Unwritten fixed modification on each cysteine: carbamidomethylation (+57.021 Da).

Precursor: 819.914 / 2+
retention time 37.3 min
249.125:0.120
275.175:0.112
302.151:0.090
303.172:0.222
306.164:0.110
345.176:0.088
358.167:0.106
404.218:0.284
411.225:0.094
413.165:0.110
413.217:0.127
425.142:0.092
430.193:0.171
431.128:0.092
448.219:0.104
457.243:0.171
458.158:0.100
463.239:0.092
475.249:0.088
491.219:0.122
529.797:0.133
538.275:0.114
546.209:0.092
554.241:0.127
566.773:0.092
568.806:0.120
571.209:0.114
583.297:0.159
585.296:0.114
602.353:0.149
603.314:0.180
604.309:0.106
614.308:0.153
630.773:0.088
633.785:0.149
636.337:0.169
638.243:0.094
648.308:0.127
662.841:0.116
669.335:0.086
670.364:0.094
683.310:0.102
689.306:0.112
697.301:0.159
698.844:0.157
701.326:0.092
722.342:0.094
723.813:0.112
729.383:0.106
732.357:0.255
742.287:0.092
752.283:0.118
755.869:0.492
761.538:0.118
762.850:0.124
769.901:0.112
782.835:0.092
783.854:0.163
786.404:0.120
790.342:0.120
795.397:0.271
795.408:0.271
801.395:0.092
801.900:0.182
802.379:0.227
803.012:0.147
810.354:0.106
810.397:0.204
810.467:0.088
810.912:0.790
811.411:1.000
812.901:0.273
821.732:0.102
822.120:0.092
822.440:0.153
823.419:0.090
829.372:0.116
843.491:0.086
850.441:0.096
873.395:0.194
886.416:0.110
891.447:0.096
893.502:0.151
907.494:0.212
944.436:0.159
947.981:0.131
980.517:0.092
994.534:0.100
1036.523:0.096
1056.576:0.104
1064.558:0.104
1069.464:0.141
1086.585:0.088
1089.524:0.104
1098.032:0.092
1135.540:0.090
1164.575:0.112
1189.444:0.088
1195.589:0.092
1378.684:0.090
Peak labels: 275.175 is y2; 636.337 is y5; 907.494 is y8; 1036.523 is y9; 1164.575 is y10; 475.249 is b4; 603.314 is b5; 732.357 is b6; 843.491 is y8-CH4SO; 457.243 is b4-H2O; 585.296 is b5-H2O; 810.912 is p-H2O^2; 811.411 is p-NH3^2
Sequence: LYTPQELSAM[+15.9949]TLQK
ID confidence: 0.90
PTMs: oxidation on M10
Formula: C72H119N17O24S
Calculated mass: 1637.8335 Da
Backbone bonds with an ion: 5 of 13
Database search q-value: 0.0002
Measured neutral mass: 1637.813 Da

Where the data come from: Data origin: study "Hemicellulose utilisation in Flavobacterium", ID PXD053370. Sampled organism(s): Flavobacterium sp. F52. Conditions of this sample: material: whole cells; medium: minimal A medium with glucose. The peptides result from digestion with trypsin. The instrument used was Orbitrap Fusion.